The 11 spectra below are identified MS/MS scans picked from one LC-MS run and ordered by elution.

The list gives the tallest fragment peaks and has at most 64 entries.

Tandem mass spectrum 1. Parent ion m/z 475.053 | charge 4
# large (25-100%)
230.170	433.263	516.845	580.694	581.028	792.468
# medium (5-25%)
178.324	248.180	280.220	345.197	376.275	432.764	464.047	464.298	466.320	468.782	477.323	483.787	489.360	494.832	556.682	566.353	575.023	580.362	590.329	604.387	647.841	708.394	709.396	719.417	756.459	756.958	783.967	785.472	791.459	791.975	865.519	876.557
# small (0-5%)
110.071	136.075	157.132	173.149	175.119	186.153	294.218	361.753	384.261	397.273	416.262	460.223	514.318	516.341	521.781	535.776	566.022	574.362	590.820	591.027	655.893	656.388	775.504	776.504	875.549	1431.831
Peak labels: 376.275 y1 +K(tmt); 477.323 y2 +T; 466.320 y4^2+ +PK(tmt); 516.845 y5^2+ +T; 574.362 y6^2+ +D; 655.893 y7^2+ +Y; 294.218 b1^2+ +(tmt)-K(tmt); 865.519 b3 +YD; 433.263 b3^2+; 483.787 b4^2+ +T; 136.075 immonium Y; 230.170 intact tag
Best match: (tmt)-K(tmt)YDTPK(tmt)TK(tmt) - 0.99
PTMs: a TMT 6/10/11-plex tag on the N-terminus, a TMT 6/10/11-plex tag on K1, a TMT 6/10/11-plex tag on K6 and a TMT 6/10/11-plex tag on K8
Formula: C76[13C]16H153N15[15N]4O22
Monoisotopic mass: 1896.1856 Da
Share of listed intensity explained: 30%
Bonds covered: 6 of 7
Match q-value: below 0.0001
Protein's organism: Homo sapiens
Neutral mass: 1896.183 Da

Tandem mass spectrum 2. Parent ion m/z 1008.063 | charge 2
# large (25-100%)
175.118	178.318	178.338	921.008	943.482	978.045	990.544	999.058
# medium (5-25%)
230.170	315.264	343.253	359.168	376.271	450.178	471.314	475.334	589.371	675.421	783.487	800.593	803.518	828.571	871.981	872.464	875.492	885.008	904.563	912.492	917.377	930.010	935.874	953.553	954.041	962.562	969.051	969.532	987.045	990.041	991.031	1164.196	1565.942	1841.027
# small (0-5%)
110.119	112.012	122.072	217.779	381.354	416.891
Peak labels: 175.118 y1 +R; 450.178 y3 +C(cam)D; 343.253 b1 +(tmt)-L; 471.314 b2 +Q; 828.571 b3 +K(tmt); 1565.942 b10; 783.487 b10^2+; 1841.027 b12 +C(cam)D; 921.008 b12^2+; 912.492 b12-NH3^2+; 315.264 a1; 999.058 precursor-H2O^2+; 230.170 intact tag
Best match: (tmt)-LQK(tmt)PNAAIRDC(cam)DR - 0.90
PTMs: a TMT 6/10/11-plex tag on the N-terminus, a TMT 6/10/11-plex tag on K3 and carbamidomethylation on C11
Formula: C79[13C]8H149N25[15N]2O25S
Monoisotopic mass: 2014.1148 Da
Share of listed intensity explained: 46%
Bonds covered: 5 of 12
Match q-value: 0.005
Neutral mass: 2014.111 Da

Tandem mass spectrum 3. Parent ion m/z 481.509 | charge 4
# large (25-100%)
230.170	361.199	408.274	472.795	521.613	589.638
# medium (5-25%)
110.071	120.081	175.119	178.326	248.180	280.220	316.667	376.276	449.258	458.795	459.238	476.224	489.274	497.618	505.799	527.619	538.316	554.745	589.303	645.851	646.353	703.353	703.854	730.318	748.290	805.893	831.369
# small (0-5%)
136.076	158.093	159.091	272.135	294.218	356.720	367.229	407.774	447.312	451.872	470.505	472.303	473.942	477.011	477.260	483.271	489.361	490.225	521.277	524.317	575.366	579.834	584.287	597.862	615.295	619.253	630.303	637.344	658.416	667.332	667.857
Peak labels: 175.119 y1 +R; 361.199 y2 +W; 476.224 y3 +D; 316.667 y4^2+ +R; 490.225 y7^2+ +MTD; 554.745 y8^2+ +E; 294.218 b1^2+ +(tmt)-K(tmt); 408.274 b3^2+ +LD; 472.795 b4^2+ +E; 538.316 b5^2+ +M; 646.353 b7^2+ +TD; 483.271 b8^3+ +R; 521.613 b9^3+ +D; 158.093 y1-NH3; 615.295 y4-NH3; 831.369 y6-NH3; 579.834 b6-H2O^2+; 637.344 b7-H2O^2+; 477.011 precursor-H2O^4+; 272.135 int(DR); 159.091 immonium W; 230.170 intact tag; 477.260 precursor-H2O^4+ M+1
Best match: (tmt)-K(tmt)LDEMTDRDWR - 0.99
PTMs: a TMT 6/10/11-plex tag on the N-terminus and a TMT 6/10/11-plex tag on K1
Formula: C77[13C]8H137N21[15N]2O25S
Monoisotopic mass: 1922.0086 Da
Share of listed intensity explained: 55%
Bonds covered: 8 of 10
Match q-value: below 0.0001
Protein's organism: Homo sapiens
Neutral mass: 1922.007 Da

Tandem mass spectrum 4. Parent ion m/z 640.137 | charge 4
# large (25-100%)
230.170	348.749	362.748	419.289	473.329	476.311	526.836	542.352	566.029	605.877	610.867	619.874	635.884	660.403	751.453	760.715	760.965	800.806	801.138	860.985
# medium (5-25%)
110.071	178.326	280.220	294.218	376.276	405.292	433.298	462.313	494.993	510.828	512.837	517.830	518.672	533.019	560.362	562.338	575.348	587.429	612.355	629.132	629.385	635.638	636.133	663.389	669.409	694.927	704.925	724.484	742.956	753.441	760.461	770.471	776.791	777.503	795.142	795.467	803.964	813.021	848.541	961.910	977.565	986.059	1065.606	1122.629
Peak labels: 376.276 y1 +K(tmt); 433.298 y2 +G; 562.338 y3 +E; 663.389 y4 +T; 510.828 y5^2+ +K(tmt); 575.348 y6^2+ +E; 610.867 y7^2+ +A; 660.403 y8^2+ +V; 753.441 y9^2+ +W; 803.964 y10^2+ +T; 860.985 y11^2+ +N; 986.059 y13^2+ +HI; 587.429 b1 +(tmt)-K(tmt); 294.218 b1^2+; 724.484 b2 +H; 362.748 b2^2+; 419.289 b3^2+ +I; 476.311 b4^2+ +N; 526.836 b5^2+ +T; 619.874 b6^2+ +W; 669.409 b7^2+ +V; 704.925 b8^2+ +A; 517.830 b5-H2O^2+; 635.638 precursor-H2O^4+; 635.884 precursor-NH3^4+; 110.071 immonium H; 230.170 intact tag; 636.133 precursor-NH3^4+ M+1
Best match: (tmt)-K(tmt)HINTWVAEK(tmt)TEGK(tmt) - 0.99
PTMs: a TMT 6/10/11-plex tag on the N-terminus, a TMT 6/10/11-plex tag on K1, a TMT 6/10/11-plex tag on K10 and a TMT 6/10/11-plex tag on K14
Formula: C105[13C]16H197N25[15N]4O30
Monoisotopic mass: 2556.5199 Da
Share of listed intensity explained: 47%
Bonds covered: 13 of 13
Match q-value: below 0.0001
Protein's organism: Homo sapiens
Neutral mass: 2556.519 Da

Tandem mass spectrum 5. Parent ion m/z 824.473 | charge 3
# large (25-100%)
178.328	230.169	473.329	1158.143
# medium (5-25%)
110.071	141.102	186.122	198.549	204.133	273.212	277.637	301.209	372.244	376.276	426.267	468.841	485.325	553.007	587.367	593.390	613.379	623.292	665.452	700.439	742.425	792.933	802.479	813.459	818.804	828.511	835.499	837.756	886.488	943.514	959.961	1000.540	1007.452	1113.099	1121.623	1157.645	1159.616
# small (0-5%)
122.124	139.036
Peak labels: 376.276 y1 +K(tmt); 473.329 y2 +P; 587.367 y3 +N; 828.511 y5 +QI; 593.390 y6^2+ +K(tmt); 301.209 b1 +(tmt)-A; 372.244 b2 +A; 485.325 b3 +L; 613.379 b4 +Q; 742.425 b5 +E; 886.488 b12^2+; 813.459 b11-H2O^2+; 273.212 a1; 818.804 precursor-NH3^3+; 230.169 intact tag
Best match: (tmt)-AALQEEEQASK(tmt)QINPK(tmt) - 0.99
PTMs: a TMT 6/10/11-plex tag on the N-terminus, a TMT 6/10/11-plex tag on K11 and a TMT 6/10/11-plex tag on K16
Formula: C99[13C]12H186N25[15N]3O34
Monoisotopic mass: 2470.4000 Da
Share of listed intensity explained: 42%
Bonds covered: 11 of 15
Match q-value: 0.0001
Protein's organism: Homo sapiens
Neutral mass: 2470.397 Da

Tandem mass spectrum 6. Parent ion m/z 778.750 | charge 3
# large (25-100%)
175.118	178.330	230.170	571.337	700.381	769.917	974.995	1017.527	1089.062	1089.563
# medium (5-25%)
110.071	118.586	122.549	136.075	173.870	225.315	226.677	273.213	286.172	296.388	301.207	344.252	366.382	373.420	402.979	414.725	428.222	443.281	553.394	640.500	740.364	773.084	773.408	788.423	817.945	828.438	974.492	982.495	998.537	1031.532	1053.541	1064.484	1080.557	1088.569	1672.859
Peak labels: 175.118 y1 +R; 788.423 y8; 1017.527 y20^2+; 301.207 b1 +(tmt)-A; 443.281 b3 +AA; 571.337 b4 +Q; 700.381 b5 +E; 828.438 b6 +Q; 974.492 b18^2+; 1080.557 b20^2+ +LV; 998.537 y10-NH3; 273.213 a1; 344.252 a2; 136.075 immonium Y; 230.170 intact tag; 974.995 b18^2+ M+1
Best match: (tmt)-AAAQEQYSAAVARGESAGLVR - 0.90
PTMs: a TMT 6/10/11-plex tag on the N-terminus
Formula: C96[13C]4H165N30[15N]O33
Monoisotopic mass: 2333.2291 Da
Share of listed intensity explained: 41%
Bonds covered: 8 of 20
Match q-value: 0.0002
Protein's organism: Bos taurus
Neutral mass: 2333.228 Da

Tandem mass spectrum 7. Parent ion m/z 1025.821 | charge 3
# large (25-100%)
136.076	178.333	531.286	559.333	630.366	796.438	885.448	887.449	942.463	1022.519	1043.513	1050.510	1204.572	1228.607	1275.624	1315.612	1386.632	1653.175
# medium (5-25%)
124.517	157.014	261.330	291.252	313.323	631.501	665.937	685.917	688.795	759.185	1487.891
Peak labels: 531.286 y5; 885.448 y8 +PQE; 942.463 y9 +G; 1043.513 y10 +T; 1228.607 y12 +GQ; 1315.612 y13 +S; 559.333 b3 +(tmt)-VTE; 630.366 b4 +A; 887.449 b6 +PC(cam); 1050.510 b7 +Y; 1204.572 b9 +PG; 1275.624 b10 +A; 1022.519 a7; 136.076 immonium Y
Best match: (tmt)-VTEAPC(cam)YPGAPSTEASGQTGPQEPTSAR - 0.90
PTMs: a TMT 6/10/11-plex tag on the N-terminus and carbamidomethylation on C6
Formula: C126[13C]4H204N35[15N]O48S
Monoisotopic mass: 3074.4454 Da
Share of listed intensity explained: 66%
Bonds covered: 12 of 27
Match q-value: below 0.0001
Protein's organism: Homo sapiens
Neutral mass: 3074.441 Da

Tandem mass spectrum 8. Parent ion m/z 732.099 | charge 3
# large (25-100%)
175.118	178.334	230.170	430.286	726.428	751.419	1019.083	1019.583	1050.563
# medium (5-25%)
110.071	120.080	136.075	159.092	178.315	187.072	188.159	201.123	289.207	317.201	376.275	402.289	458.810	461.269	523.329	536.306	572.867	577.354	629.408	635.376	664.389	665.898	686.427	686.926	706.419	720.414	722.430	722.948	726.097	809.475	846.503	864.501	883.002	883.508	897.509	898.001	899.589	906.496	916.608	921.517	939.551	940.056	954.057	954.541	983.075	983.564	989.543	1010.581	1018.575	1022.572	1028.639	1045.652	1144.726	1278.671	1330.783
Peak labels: 175.118 y1 +R; 916.608 y6; 458.810 y6^2+; 1045.652 y7 +E; 523.329 y7^2+; 1144.726 y8 +V; 572.867 y8^2+; 1330.783 y10 +GE; 665.898 y10^2+; 722.430 y11^2+ +I; 809.475 y13^2+ +SS; 883.002 y14^2+ +F; 939.551 y15^2+ +L; 317.201 b1 +(tmt)-S; 430.286 b2 +L; 577.354 b3 +F; 664.389 b4 +S; 751.419 b5 +S; 864.501 b6 +I; 921.517 b7 +G; 1050.563 b8 +E; 1278.671 b10 +VE; 897.509 b13^2+ +SAK(tmt); 954.057 b14^2+ +L; 1010.581 b15^2+ +I; 899.589 y6-NH3; 1028.639 y7-NH3; 846.503 b6-H2O; 289.207 a1; 402.289 a2; 1022.572 a8; 726.097 precursor-H2O^3+; 726.428 precursor-NH3^3+; 187.072 int(GE); 201.123 int(SI); 120.080 immonium F; 230.170 intact tag
Best match: (tmt)-SLFSSIGEVESAK(tmt)LIR - 0.99
PTMs: a TMT 6/10/11-plex tag on the N-terminus and a TMT 6/10/11-plex tag on K13
Formula: C93[13C]8H170N22[15N]2O29
Monoisotopic mass: 2193.2775 Da
Share of listed intensity explained: 57%
Bonds covered: 13 of 15
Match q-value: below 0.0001
Protein's organism: Homo sapiens
Neutral mass: 2193.275 Da

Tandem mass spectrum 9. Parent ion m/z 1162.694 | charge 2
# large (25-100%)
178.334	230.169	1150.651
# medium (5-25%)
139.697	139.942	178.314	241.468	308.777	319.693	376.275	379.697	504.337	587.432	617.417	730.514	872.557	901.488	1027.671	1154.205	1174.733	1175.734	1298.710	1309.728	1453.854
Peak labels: 376.275 y1 +K(tmt); 504.337 y2 +Q; 617.417 y3 +L; 730.514 y4 +I; 1027.671 y7 +PSL; 1174.733 y8 +F; 587.432 b1 +(tmt)-K(tmt); 872.557 b4 +GID; 1150.651 b6 +YD; 230.169 intact tag
Best match: (tmt)-K(tmt)GIDYDFPSLILQK(tmt) - 0.99
PTMs: a TMT 6/10/11-plex tag on the N-terminus, a TMT 6/10/11-plex tag on K1 and a TMT 6/10/11-plex tag on K14
Formula: C101[13C]12H181N20[15N]3O28
Monoisotopic mass: 2323.3760 Da
Share of listed intensity explained: 43%
Bonds covered: 8 of 13
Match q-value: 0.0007
Protein's organism: Homo sapiens
Neutral mass: 2323.373 Da

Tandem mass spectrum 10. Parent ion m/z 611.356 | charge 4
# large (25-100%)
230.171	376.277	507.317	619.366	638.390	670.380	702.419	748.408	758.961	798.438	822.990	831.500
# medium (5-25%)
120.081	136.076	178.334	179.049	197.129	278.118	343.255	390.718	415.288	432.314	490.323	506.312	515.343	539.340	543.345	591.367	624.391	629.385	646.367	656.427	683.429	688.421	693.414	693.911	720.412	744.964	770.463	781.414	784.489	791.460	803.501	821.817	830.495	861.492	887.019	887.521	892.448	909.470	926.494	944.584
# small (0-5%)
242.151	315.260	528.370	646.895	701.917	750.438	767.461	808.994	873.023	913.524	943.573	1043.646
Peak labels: 376.277 y1 +K(tmt); 507.317 y2 +M; 670.380 y3 +Y; 798.438 y4 +Q; 926.494 y5 +Q; 791.460 y9^2+; 343.255 b1 +(tmt)-L; 490.323 b2 +F; 619.366 b3 +E; 748.408 b4 +E; 861.492 b5 +L; 638.390 b7^2+ +GK(tmt); 702.419 b8^2+ +Q; 758.961 b9^2+ +I; 822.990 b10^2+ +Q; 887.019 b11^2+ +Q; 781.414 y4-NH3; 909.470 y5-NH3; 629.385 b7-H2O^2+; 693.414 b8-H2O^2+; 693.911 b8-NH3^2+; 315.260 a1; 591.367 a3; 720.412 a4; 242.151 int(QI); 415.288 int(GK(tmt)); 528.370 int(LGK(tmt)); 543.345 int(GK(tmt)Q); 656.427 int(LGK(tmt)Q); 120.081 immonium F; 136.076 immonium Y; 230.171 intact tag; 887.521 b11^2+ M+1
Best match: (tmt)-LFEELGK(tmt)QIQQYMK(tmt) - 0.99
PTMs: a TMT 6/10/11-plex tag on the N-terminus, a TMT 6/10/11-plex tag on K7 and a TMT 6/10/11-plex tag on K14
Formula: C104[13C]12H187N22[15N]3O29S
Monoisotopic mass: 2441.3961 Da
Share of listed intensity explained: 73%
Bonds covered: 12 of 13
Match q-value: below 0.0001
Protein's organism: Homo sapiens
Neutral mass: 2441.395 Da

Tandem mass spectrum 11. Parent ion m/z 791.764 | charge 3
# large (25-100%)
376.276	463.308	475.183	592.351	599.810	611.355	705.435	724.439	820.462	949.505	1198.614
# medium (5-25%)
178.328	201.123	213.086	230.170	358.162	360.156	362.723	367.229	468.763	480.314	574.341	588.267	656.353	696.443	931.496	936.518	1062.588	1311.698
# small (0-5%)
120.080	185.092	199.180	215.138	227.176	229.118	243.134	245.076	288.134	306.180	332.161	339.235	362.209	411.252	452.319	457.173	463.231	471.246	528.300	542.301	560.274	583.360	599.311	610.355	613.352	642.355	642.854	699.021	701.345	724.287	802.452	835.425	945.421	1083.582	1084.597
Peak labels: 376.276 y1 +K(tmt); 463.308 y2 +S; 592.351 y3 +E; 705.435 y4 +I; 820.462 y5 +D; 949.505 y6 +E; 1062.588 y7 +L; 367.229 b1 +(tmt)-H; 480.314 b2 +L; 611.355 b3 +M; 306.180 b3^2+; 724.439 b4 +L; 362.723 b4^2+; 411.252 b5^2+ +P; 936.518 b6 +D; 468.763 b6^2+; 1083.582 b7 +F; 542.301 b7^2+; 1198.614 b8 +D; 599.810 b8^2+; 1311.698 b9 +L; 656.353 b9^2+; 574.341 y3-H2O; 802.452 y5-H2O; 931.496 y6-H2O; 339.235 a1; 452.319 a2; 583.360 a3; 696.443 a4; 185.092 int(PD-CO); 199.180 int(LL-CO); 201.123 int(DL-CO); 213.086 int(PD); 215.138 int(LE-CO); 227.176 int(LL); 229.118 int(DL); 243.134 int(LE); 245.076 int(ED); 358.162 int(LED); 360.156 int(PDF); 471.246 int(DLLE); 475.183 int(PDFD); 588.267 int(PDFDL); 120.080 immonium F; 230.170 intact tag
Best match: (tmt)-HLMLPDFDLLEDIESK(tmt) - 0.99
PTMs: a TMT 6/10/11-plex tag on the N-terminus and a TMT 6/10/11-plex tag on K16
Formula: C102[13C]8H175N21[15N]2O32S
Monoisotopic mass: 2372.2703 Da
Share of listed intensity explained: 93%
Bonds covered: 15 of 15
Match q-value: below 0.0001
Protein's organism: Homo sapiens
Neutral mass: 2372.270 Da

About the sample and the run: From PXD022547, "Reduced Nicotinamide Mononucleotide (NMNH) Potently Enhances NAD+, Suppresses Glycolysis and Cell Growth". The sample was taken from Homo sapiens. Conditions of this sample: material: cultured cells. The proteins had been digested by trypsin. Fragmentation by HCD; spectra measured on Orbitrap Fusion Lumos.